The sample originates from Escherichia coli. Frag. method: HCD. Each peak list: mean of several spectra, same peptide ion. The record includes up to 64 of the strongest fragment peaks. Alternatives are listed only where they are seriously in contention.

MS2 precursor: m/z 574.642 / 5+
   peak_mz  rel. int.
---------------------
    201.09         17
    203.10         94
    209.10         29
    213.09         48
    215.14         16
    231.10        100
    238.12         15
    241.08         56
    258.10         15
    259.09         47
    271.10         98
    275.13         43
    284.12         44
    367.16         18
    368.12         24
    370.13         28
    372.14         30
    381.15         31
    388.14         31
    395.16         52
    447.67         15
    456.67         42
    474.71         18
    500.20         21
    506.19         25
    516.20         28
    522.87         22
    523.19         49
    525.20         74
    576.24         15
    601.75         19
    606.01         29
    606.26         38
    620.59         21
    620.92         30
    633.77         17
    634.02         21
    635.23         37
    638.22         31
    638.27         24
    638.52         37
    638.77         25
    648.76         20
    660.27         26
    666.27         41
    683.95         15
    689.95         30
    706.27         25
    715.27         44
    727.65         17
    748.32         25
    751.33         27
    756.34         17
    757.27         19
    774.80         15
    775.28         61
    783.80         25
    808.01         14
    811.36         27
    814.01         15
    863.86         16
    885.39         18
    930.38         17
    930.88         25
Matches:
1. EATEEELAHGHVHGAHDHHHDHDHD [high, 99%]
Modified residues: none | Formula: C118H161N43O43 | Share of listed intensity explained: 64% | Bonds covered: 13 of 24 | Species: Escherichia coli
Assigned peaks: 201.09 b2; 203.10 int(TE-CO); 209.10 int(AH); 213.09 int(TE-H2O); 231.10 int(TE); 241.08 int(EE-H2O); 259.09 int(EE); 271.10 y2; 275.13 int(HH); 284.12 b3-H2O; 368.12 y3-H2O; 381.15 int(GAHD); 388.14 y6 2+; 447.67 y7-H2O 2+; 456.67 y7 2+; 516.20 y8-H2O 2+; 522.87 y13 3+; 523.19 y4; 525.20 y8 2+; 620.59 y16 3+; 620.92 y16 3+ iso1; 638.22 y5; 666.27 y17 3+; 689.95 y18 3+; 706.27 y12-H2O 2+; 715.27 y12 2+; 727.65 y19 3+; 757.27 y6-H2O; 774.80 y13-H2O 2+; 775.28 y6; 783.80 y13 2+; 930.38 y16 2+; 930.88 y16 2+ iso1